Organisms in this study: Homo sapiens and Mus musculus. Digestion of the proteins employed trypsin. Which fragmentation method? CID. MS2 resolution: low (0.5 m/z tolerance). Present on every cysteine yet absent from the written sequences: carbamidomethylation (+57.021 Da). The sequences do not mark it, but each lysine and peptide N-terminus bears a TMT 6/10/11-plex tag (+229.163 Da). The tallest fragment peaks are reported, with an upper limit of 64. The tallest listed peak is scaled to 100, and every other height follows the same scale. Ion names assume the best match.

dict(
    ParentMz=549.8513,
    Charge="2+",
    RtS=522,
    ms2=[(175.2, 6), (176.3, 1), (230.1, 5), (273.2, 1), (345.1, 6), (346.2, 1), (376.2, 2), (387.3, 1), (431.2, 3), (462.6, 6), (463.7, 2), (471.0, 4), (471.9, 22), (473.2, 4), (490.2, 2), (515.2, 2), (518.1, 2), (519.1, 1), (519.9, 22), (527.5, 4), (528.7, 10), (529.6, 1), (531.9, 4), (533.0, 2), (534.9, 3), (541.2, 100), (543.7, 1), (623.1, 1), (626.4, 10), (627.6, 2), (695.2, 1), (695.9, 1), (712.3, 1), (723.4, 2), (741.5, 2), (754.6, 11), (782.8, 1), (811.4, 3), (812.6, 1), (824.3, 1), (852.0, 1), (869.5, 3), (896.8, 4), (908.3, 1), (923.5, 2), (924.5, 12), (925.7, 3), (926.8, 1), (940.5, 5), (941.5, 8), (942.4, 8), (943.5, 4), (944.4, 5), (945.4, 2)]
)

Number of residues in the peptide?
8 residues.

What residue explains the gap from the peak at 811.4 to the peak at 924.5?
The spacing comes out at 113.1. That corresponds to leucine or isoleucine (L/I), residue mass 113.1.

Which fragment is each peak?
175.2 = y1, 626.4 = y6, 473.2 = b2, 811.4 = b6, 924.5 = b7, 541.2 = parent-H2O++, 627.6 = y6 13C, 812.6 = b6 13C, 925.7 = b7 13C

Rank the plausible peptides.
1. SRPAAVLR 0.98